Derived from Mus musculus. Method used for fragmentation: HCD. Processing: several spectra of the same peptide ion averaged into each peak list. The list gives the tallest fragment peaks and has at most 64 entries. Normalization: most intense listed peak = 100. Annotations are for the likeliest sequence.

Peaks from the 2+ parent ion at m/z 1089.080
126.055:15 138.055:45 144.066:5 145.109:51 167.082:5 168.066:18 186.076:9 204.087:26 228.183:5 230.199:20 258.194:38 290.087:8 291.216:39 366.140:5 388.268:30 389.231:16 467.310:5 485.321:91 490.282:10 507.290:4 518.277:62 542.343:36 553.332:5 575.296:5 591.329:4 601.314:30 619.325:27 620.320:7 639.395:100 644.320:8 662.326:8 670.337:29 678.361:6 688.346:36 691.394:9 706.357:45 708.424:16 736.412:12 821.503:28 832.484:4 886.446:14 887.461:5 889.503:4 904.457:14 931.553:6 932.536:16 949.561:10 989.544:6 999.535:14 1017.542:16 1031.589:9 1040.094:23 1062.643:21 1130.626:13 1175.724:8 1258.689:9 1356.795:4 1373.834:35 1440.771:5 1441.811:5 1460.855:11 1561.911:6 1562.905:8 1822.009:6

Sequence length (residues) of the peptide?
17 residues in total.

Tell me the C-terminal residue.
Lysine, i.e. K.

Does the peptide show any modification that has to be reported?
Yes, it is modified: an iTRAQ 4-plex tag on the N-terminus, phosphorylation on S12 and an iTRAQ 4-plex tag on K17.

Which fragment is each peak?
639.395 → y(5)
485.321 → y(3)
518.277 → b(3)
145.109 → whole tag
706.357 → b(5)
291.216 → y(1)
258.194 → b(1)
542.343 → y(4)
688.346 → b(5)-18
1373.834 → y(12)-98
601.314 → b(4)-18
388.268 → y(2)
821.503 → y(7)-98
619.325 → b(4)
1040.094 → p-98^2+
1062.643 → y(9)-98
230.199 → a(1)
708.424 → y(6)-98
389.231 → b(2)
1017.542 → b(8)
886.446 → b(7)-18
904.457 → b(7)
999.535 → b(8)-18
1130.626 → b(9)
736.412 → y(12)^2+
1460.855 → y(13)-98
949.561 → y(8)-98
490.282 → a(3)
1258.689 → b(10)
1175.724 → y(10)-98
1562.905 → y(14)-98 isotope
620.320 → b(4) isotope
989.544 → a(8)
1561.911 → y(14)-98
678.361 → a(5)
887.461 → b(7)-18 isotope
467.310 → y(3)-18
553.332 → int PTLLQ
591.329 → a(4)

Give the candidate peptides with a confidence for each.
{"[iTRAQ4plex]-IMETSPTLLQIS[Phospho]PGPPK[iTRAQ4plex]": "99%"}

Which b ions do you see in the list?
b1, b2, b3, b4, b5, b7, b8, b9 and b10.

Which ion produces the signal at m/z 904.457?
m/z 904.457 = b(7); the first 7 residues (IMETSPT), charge 1+.

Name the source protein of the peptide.
Rab11 family-interacting protein 5 (Rab11fip5, Q8R361), residues 629 to 645.